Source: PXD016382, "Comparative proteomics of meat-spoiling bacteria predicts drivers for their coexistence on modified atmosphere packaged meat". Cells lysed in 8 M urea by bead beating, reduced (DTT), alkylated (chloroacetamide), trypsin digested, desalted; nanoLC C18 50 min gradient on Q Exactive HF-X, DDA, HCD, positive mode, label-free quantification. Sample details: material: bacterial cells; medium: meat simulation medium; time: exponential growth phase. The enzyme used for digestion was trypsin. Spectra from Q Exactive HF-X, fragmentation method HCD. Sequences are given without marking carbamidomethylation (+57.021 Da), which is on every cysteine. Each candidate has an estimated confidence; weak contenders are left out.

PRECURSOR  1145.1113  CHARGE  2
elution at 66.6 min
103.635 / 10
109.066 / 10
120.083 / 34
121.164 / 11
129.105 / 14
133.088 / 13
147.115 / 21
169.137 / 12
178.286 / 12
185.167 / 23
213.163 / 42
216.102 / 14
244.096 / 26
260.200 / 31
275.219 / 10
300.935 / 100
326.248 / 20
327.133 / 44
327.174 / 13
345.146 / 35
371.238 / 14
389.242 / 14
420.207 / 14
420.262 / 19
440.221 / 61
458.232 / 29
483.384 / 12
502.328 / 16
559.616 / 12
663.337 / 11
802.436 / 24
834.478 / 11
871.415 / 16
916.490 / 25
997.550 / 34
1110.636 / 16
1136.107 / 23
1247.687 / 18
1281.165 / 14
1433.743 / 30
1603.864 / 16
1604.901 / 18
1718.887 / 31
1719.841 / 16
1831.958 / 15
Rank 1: DQTIIDGLGEHIYANFLELK, probability 0.99
Modified residues: none
Theoretical neutral mass: 2288.1689 Da
Bond coverage: 14 of 19
From protein: Glutamine synthetase (glnA, A0A1D2LWE1)
Order taken from the database: D1-Q2, G7-L8, G9-E10, A14-F16
Ion assignments: 120.08: imm. F, 129.11: y1-18, 147.12: y1, 216.10: a2, 244.10: b2, 260.20: y2, 327.13: b3-18, 345.15: b3, 371.24: y3-18, 389.24: y3, 440.22: b4-18, 458.23: b4, 502.33: y4, 802.44: y14^2, 834.48: y7, 916.49: y16^2, 997.55: y8, 1110.64: y9, 1136.11: precursor-18^2, 1247.69: y10, 1433.74: y12, 1603.86: y14, 1718.89: y15, 1831.96: y16